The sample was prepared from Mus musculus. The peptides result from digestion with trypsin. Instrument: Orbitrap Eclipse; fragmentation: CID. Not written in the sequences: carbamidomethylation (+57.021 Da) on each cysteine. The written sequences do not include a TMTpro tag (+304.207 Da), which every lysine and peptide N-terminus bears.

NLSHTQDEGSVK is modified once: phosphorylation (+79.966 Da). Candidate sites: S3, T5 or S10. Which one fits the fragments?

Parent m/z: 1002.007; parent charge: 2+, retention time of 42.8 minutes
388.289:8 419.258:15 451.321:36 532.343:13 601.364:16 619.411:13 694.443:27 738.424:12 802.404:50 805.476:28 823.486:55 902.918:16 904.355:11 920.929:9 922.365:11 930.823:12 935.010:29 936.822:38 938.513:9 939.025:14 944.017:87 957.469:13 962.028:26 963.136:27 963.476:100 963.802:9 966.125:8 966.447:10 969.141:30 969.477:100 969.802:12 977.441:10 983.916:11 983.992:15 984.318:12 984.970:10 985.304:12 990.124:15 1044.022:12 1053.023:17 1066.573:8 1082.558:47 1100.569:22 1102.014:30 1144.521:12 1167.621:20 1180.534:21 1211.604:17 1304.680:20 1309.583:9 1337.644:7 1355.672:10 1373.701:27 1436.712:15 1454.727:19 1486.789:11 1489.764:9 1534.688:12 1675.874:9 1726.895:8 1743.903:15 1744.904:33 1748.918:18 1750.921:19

Ion(s) y8 at 1167.621 and y9 at 1304.680: match for S3, no match for T5. y4 at 694.443, y5 at 823.486 and b7 at 1180.534 can be explained by S3 but not by S10. The modified residue is S3: NLS[+79.9663]HTQDEGSVK.

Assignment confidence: confident
Fragment annotation:
823.49: y5
1082.56: b7-H3PO4
451.32: y1
805.48: y5-H2O
694.44: y4
1373.70: y10-H3PO4
1180.53: b7
1167.62: y8
1304.68: y9
1454.73: b11-H3PO4
1211.60: b8-H3PO4
601.36: b3-H3PO4
419.26: b1
619.41: y3-H2O
532.34: b2
738.42: b4-H3PO4
1534.69: b11-H2O
1486.79: y11-H3PO4
1309.58: b8
938.51: y6
1066.57: y7